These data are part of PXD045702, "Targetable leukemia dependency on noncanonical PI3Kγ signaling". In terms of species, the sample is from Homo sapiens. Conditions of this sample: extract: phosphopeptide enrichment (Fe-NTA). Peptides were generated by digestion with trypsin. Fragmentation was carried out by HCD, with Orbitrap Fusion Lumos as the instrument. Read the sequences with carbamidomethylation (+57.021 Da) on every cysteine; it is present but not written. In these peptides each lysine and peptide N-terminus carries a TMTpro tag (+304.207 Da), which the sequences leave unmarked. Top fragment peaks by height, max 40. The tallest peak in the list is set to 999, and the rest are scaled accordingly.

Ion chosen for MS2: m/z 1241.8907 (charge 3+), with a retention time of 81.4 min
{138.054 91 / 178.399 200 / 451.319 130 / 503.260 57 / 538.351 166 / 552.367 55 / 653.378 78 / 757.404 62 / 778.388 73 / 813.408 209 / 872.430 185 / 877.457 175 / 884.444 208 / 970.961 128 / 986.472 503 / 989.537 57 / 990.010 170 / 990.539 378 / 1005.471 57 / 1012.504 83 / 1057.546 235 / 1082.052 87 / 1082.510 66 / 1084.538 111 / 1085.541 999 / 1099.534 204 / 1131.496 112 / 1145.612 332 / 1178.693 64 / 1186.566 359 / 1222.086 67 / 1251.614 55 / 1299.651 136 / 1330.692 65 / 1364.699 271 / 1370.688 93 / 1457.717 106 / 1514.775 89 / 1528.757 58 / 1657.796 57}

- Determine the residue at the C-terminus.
  K, that is, lysine.

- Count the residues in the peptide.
  Length: 29 residues.

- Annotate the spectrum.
  451.319 = y1 +K; 538.351 = y2 +S; 653.378 = y3 +D; 813.408 = y4 +C; 884.444 = y5 +A; 1012.504 = y6 +Q; 1099.534 = y7 +S; 1186.566 = y8 +S; 1299.651 = y9 +L; 1370.688 = y10 +A; 1457.717 = y11 +S; 1528.757 = y12 +A; 1657.796 = y13 +E; 970.961 = y16²⁺ +PGE; 1131.496 = y19²⁺ +PGS(ph); 757.404 = b4; 872.430 = b5 +D; 986.472 = b6 +N; 1085.541 = b7 +V; 1082.510 = y7-NH3; 1005.471 = y17-H3PO4²⁺; 1251.614 = b9-H3PO4; 1364.699 = b10-H3PO4; 1057.546 = a7

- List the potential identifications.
  TSTYDNVPS(ph)LPGS(ph)PGEEASALSSQACDSK
Chance of being right: 99%

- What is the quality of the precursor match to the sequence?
  The expected m/z is 1241.8925, making the error -1.5 ppm.

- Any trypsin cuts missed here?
  No missed sites.

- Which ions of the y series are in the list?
  y1, y2, y3, y4, y5, y6, y7, y8, y9, y10, y11, y12, y13, y16 and y19.

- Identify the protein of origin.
  Rho GTPase-activating protein 25 (ARHGAP25, P42331), residues 499 to 527.